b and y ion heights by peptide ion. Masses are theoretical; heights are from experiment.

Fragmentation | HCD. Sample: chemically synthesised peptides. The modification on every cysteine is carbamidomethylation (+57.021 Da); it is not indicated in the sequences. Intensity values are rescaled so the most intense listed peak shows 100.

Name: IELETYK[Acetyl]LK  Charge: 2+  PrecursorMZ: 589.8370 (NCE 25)
147.113   3.0 = y1
243.134   100.0 = b2
260.197   4.0 = y2
356.218   13.0 = b3
430.302   6.0 = y3
468.774   13.0 = y7(2+)
485.261   5.0 = b4
533.295   2.0 = y8(2+)
586.308   1.0 = b5
593.366   11.0 = y4
694.413   29.0 = y5
823.456   33.0 = y6
919.477   2.0 = b7
936.540   92.0 = y7
1065.583   16.0 = y8

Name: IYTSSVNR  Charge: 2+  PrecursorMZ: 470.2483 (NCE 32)
175.119   16.0 = y1
277.155   9.0 = b2
388.230   3.0 = y3
475.262   10.0 = y4
562.294   22.0 = y5
663.342   100.0 = y6
826.405   36.0 = y7

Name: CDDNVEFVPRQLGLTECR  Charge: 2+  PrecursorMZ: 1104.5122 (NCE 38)
175.119   32.0 = y1
276.065   21.0 = b2
335.150   65.0 = y2
391.092   18.0 = b3
464.192   3.0 = y3
505.135   35.0 = b4
565.240   9.0 = y4
604.203   25.0 = b5
615.325   23.0 = y10(2+)
664.859   11.0 = y11(2+)
678.324   3.0 = y5
733.246   5.0 = b6
735.345   14.0 = y6
738.393   39.0 = y12(2+)
802.914   3.0 = y13(2+)
848.429   13.0 = y7
852.448   4.0 = y14(2+)
909.470   100.0 = y15(2+)
966.983   58.0 = y16(2+)
976.488   12.0 = y8
1229.642   4.0 = y10

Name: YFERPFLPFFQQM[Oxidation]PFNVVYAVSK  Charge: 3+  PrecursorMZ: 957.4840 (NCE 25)
147.113   3.0 = y1
234.145   19.0 = y2
311.139   2.0 = b2
333.213   7.0 = y3
404.250   12.0 = y4
525.774   6.0 = b8(2+)
562.311   22.0 = y10(2+)
567.314   16.0 = y5
596.283   8.0 = b4
599.308   5.0 = b9(2+)
635.829   11.0 = y11(2+)
666.382   13.0 = y6
672.842   10.0 = b10(2+)
699.858   11.0 = y12(2+)
736.872   12.0 = b11(2+)
763.887   7.0 = y13(2+)
765.451   5.0 = y7
800.901   24.0 = b12(2+)
837.421   7.0 = y14(2+)
840.404   6.0 = b6
874.419   57.0 = b13(2+)
879.493   9.0 = y8
953.488   65.0 = b7
959.482   28.0 = y16(2+)
996.479   1.0 = b15(2+)
1016.024   1.0 = y17(2+)
1026.562   4.0 = y9
1050.541   1.0 = b8
1053.501   1.0 = b16(2+)
1103.035   7.0 = b17(2+)
1123.615   100.0 = y10
1138.085   3.0 = y19(2+)
1152.569   4.0 = b18(2+)
1197.609   22.0 = b9
1234.101   2.0 = b19(2+)
1269.619   3.0 = b20(2+)
1270.650   21.0 = y11
1280.656   1.0 = y21(2+)
1319.154   3.0 = b21(2+)
1344.678   17.0 = b10
1398.709   9.0 = y12
1472.736   12.0 = b11
1526.767   4.0 = y13
1600.795   5.0 = b12
1673.836   1.0 = y14
1747.830   5.0 = b13

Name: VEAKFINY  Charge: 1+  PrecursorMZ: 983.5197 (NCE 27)
229.118   16.0 = b2
296.124   8.0 = y2
300.155   21.0 = b3
409.208   1.0 = y3
428.250   36.0 = b4
556.277   4.0 = y4
575.319   100.0 = b5
684.372   20.0 = y5
688.403   98.0 = b6
755.409   27.0 = y6
802.446   27.0 = b7
884.451   3.0 = y7

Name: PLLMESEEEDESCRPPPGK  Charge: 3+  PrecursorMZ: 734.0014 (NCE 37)
147.113   10.0 = y1
204.134   7.0 = y2
211.144   100.0 = b2
301.187   19.0 = y3
324.228   41.0 = b3
398.240   26.0 = y4
495.293   50.0 = y5
584.311   5.0 = b5
651.394   12.0 = y6
700.809   6.0 = y12(2+)
808.846   16.0 = y14(2+)
811.424   16.0 = y7
873.368   4.0 = y15(2+)
898.456   37.0 = y8
938.888   6.0 = y16(2+)
1027.499   30.0 = y9
1142.526   37.0 = y10
1271.568   28.0 = y11
1400.611   16.0 = y12
1616.686   6.0 = y14

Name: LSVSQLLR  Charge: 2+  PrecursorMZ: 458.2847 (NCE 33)
175.119   28.0 = y1
201.123   30.0 = b2
288.203   17.0 = y2
401.287   11.0 = y3
529.346   17.0 = y4
616.378   100.0 = y5
715.446   83.0 = y6
802.478   100.0 = y7